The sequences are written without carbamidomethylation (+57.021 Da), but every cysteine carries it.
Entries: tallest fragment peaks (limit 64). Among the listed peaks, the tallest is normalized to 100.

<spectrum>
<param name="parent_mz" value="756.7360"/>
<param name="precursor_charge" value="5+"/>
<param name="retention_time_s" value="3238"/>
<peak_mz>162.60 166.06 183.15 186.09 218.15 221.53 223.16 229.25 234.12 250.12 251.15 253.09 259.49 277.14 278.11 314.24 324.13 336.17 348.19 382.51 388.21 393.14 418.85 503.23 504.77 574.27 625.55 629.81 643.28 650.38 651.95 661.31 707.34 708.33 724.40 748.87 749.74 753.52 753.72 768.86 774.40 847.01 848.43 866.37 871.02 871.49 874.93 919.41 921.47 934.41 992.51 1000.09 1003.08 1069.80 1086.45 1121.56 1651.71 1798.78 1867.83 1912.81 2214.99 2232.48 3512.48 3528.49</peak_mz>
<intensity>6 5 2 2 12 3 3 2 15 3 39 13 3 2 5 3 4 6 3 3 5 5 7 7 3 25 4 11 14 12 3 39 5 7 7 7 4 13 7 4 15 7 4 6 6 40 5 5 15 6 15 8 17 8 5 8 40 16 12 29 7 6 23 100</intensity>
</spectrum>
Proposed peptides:
  VHHDAPLSNKEHEDEENFDYDHEAFLGQEEAK [fairly high, 90%]
Modifications: none
Chemical formula: C163H231N45O60
Theoretical neutral mass: 3778.6408 Da
Mass error: +0.7 ppm
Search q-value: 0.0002
Observed mass: 3778.644 Da
Fragment ions:
- 218.15: y(2)
- 324.13: internal HDA
- 629.81: y(11)²⁺
- 661.31: y(6)
- 768.86: y(13)²⁺
- 774.40: y(7)
- 921.47: y(8)
- 934.41: b(16)²⁺
- 992.51: y(9)
- 1121.56: y(10)
- 1651.71: y(14)
- 1798.78: y(15)
- 1867.83: b(16)
- 1912.81: y(16)

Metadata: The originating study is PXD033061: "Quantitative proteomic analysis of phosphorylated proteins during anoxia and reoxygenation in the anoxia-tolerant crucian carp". Organism(s): Carassius carassius. Experimental condition: material: brain; extract: phosphopeptides (TiO2 enrichment). The digest was prepared with trypsin. The experiment used Q Exactive as its mass spectrometer.